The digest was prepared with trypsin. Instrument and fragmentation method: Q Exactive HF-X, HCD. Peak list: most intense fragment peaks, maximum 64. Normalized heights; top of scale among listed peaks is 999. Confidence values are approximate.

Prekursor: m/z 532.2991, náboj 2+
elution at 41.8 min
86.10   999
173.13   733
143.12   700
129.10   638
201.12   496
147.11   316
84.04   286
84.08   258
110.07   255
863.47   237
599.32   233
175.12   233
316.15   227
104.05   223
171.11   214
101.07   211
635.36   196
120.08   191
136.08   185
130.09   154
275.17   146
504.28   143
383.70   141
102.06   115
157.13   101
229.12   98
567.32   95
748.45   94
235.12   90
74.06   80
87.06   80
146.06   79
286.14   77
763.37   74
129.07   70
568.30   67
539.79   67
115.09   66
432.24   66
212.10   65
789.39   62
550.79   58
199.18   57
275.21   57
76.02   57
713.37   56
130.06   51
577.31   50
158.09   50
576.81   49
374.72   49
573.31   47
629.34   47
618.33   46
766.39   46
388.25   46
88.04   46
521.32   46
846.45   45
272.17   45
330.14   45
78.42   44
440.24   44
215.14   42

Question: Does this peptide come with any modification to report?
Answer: None.

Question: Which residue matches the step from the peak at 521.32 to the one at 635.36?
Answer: The spacing of 114.04 matches asparagine (N), whose residue mass is 114.04.

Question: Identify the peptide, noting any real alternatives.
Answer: SLDINAFRK (prob. 99%)

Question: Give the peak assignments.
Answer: 84.08 = Imm-K-NH3 | 86.10 = Imm-L/I | 87.06 = Imm-N | 88.04 = Imm-D | 120.08 = Imm-F | 129.10 = y1-H2O+ | 130.09 = y1-NH3+ | 147.11 = y1+ | 173.13 = a2+ | 201.12 = b2+ | 316.15 = b3+ | 374.72 = y6++ | 432.24 = y7++ | 521.32 = y4+ | 618.33 = y5-NH3+ | 635.36 = y5+ | 748.45 = y6+ | 846.45 = y7-NH3+ | 863.47 = y7+

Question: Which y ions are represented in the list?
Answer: y1, y4, y5, y6 and y7.

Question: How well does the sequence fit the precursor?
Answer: Theoretical m/z = 532.2984, thus error = +1.4 ppm.